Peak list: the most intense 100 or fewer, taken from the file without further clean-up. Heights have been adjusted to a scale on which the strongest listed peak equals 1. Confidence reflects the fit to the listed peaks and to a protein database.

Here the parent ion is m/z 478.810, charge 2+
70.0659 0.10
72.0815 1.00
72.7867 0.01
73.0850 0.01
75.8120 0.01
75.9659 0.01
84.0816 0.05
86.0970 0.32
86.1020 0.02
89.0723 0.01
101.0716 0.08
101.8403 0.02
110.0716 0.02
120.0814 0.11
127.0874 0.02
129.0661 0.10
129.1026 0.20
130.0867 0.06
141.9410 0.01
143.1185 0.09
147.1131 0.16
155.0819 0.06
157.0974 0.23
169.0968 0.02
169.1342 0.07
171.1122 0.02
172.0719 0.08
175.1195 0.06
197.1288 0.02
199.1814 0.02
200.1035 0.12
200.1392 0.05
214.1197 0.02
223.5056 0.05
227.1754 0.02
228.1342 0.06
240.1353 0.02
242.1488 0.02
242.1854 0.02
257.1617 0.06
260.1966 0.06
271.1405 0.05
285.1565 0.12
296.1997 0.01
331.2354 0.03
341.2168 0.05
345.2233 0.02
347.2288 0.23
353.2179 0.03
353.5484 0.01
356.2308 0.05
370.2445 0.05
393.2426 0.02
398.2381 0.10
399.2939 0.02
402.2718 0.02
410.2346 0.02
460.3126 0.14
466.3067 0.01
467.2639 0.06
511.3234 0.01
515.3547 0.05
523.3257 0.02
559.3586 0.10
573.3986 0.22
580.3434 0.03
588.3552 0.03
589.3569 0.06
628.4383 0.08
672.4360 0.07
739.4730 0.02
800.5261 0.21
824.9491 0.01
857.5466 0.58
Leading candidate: VGGGILISIK (prob. 0.99)
PTMs: none | Formula: C44H81N11O12 | Calculated monoisotopic mass: 955.6066 Da | Bond coverage: 9 of 9
Fragment annotation: [(147.11, "y1"), (260.20, "y2"), (347.23, "y3"), (460.31, "y4"), (573.40, "y5"), (800.53, "y8"), (857.55, "y9"), (157.10, "b2"), (214.12, "b3"), (271.14, "b4"), (130.09, "y1-NH3"), (242.19, "y2-H2O"), (129.10, "a2"), (143.12, "int GI-CO"), (171.11, "int GI"), (172.07, "int GGG"), (199.18, "int IL-CO"), (227.18, "int IL"), (228.13, "int GGI"), (285.16, "int GGGI"), (341.22, "int GGIL"), (72.08, "Imm-V"), (84.08, "Imm-K-NH3"), (86.10, "Imm-L/I"), (73.09, "Imm-V iso1")]

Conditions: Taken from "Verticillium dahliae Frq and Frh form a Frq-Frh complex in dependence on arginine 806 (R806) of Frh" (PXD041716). Taxon: Verticillium dahliae JR2. Mycelia grown 2 days in simulated xylem medium in light; GFP-trap pull-down; chloroform-methanol extraction; trypsin digestion with RapiGest; StageTip cleanup; LC-MS/MS on Q Exactive HF (HCD); MaxQuant/Perseus label-free analysis. The sample: strain: JR2; material: mycelium; medium: simulated xylem medium; time: 2 days; extract: GFP pull-down eluate. The digestion used trypsin. Run on Q Exactive HF. The peak lists were processed by MaxQuant, which moves fragments of known charge to their 1+ m/z.